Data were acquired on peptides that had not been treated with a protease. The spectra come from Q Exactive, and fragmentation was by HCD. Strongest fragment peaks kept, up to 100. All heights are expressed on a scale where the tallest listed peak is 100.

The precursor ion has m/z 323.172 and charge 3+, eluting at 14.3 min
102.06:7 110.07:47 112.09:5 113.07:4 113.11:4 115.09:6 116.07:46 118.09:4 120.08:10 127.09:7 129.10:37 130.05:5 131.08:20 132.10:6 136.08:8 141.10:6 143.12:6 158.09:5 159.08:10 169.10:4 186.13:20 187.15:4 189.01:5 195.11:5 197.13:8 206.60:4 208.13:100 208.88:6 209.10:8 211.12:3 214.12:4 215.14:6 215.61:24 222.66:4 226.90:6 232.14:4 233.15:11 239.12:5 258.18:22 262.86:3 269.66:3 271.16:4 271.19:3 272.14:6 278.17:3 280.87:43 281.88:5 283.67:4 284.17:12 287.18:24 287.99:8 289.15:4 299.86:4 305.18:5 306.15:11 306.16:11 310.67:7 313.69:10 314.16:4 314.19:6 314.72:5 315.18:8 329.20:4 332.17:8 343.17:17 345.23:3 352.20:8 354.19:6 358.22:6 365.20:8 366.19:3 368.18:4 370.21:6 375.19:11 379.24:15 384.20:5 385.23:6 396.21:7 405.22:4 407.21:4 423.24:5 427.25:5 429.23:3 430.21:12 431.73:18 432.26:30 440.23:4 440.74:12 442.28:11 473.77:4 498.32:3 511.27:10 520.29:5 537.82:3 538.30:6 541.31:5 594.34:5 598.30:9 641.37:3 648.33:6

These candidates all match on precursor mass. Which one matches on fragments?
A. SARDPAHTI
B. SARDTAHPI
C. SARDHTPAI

(A)
Matched b and y ions: 14 for A, 10 for B and 10 for C.

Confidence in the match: 99%
Annotated peaks:
imm(H)	110.07
imm(R-NH3)	112.09
a_2	131.08
y_1	132.10
b_3^2+	158.09
b_2	159.08
b_4-H2O^2+	206.60
y_2-H2O	215.14
b_4^2+	215.61
y_2	233.15
y_5^2+	269.66
b_3	315.18
int ARD	343.17
y_3-H2O	352.20
b_7^2+	368.18
y_3	370.21
y_7-H2O^2+	396.21
y_7^2+	405.22
int PAHT	407.21
y_4-H2O	423.24
b_4	430.21
y_8-H2O^2+	431.73
int ARDP	440.23
y_8^2+	440.74
y_5-H2O	520.29
y_5	538.30
b_6	598.30